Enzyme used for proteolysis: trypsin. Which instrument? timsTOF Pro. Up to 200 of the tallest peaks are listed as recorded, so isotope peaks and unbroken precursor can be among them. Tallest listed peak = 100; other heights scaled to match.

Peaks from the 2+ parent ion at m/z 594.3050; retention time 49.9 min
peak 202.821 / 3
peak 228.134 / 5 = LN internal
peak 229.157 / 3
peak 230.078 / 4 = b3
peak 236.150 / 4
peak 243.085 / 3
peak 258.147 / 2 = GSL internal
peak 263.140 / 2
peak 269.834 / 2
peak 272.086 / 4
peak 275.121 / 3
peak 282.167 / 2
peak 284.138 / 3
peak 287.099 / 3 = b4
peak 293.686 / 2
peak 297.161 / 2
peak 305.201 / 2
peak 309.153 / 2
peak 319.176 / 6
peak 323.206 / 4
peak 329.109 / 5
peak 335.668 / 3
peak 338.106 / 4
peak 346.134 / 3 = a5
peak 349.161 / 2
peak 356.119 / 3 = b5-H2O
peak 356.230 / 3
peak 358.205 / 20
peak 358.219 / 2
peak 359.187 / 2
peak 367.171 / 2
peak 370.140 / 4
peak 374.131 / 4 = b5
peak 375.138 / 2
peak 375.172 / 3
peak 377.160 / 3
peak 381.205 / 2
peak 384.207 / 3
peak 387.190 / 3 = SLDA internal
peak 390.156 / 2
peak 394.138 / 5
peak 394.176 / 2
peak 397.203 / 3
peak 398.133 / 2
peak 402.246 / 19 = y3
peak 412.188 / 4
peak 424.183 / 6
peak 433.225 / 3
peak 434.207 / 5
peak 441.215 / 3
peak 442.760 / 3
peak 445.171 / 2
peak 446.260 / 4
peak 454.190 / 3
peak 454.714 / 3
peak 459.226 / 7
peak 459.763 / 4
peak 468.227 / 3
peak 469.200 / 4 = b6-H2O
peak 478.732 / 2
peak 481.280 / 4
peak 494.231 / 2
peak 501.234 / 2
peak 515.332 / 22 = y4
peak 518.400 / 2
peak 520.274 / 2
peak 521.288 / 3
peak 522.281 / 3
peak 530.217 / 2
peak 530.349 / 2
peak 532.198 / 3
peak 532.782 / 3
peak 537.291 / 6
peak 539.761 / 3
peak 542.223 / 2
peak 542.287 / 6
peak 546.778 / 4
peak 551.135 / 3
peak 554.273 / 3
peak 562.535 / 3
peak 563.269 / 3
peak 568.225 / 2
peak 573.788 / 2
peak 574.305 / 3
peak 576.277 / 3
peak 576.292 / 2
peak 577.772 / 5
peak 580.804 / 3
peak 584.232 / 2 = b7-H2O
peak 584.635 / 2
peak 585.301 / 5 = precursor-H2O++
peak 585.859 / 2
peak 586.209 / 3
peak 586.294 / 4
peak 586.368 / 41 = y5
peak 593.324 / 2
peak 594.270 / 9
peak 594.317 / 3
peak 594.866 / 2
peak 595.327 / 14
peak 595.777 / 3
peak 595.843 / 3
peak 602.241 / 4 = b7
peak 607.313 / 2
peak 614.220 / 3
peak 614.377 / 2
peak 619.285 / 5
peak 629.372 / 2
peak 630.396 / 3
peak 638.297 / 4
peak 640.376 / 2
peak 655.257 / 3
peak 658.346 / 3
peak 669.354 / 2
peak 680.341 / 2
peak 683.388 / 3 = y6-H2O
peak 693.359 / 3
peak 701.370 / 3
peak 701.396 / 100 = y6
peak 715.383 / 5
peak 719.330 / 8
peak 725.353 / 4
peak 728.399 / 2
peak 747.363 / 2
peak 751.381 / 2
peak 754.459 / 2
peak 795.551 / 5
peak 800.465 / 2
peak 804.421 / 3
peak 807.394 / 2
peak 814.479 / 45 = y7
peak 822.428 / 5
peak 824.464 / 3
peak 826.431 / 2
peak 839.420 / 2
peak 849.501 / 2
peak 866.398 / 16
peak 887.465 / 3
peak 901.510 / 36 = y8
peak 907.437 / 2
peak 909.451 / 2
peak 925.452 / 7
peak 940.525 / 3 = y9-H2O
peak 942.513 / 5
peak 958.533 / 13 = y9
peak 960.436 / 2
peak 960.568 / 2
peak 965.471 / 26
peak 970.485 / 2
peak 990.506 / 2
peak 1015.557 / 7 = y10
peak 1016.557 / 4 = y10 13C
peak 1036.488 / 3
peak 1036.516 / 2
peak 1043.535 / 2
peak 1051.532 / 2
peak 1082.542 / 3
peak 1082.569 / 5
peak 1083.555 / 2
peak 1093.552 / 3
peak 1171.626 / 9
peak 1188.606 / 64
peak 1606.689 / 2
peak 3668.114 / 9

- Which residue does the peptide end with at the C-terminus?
  R, that is, arginine.

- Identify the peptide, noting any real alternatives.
  DGGGSLDALNIR
Probability: 99%

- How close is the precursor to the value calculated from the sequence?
  From the calculated m/z, 594.3044, an error of +1.0 ppm follows.

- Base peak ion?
  At m/z 701.396 the ion is y6, which denotes the last 6 residues (DALNIR), charge 1+.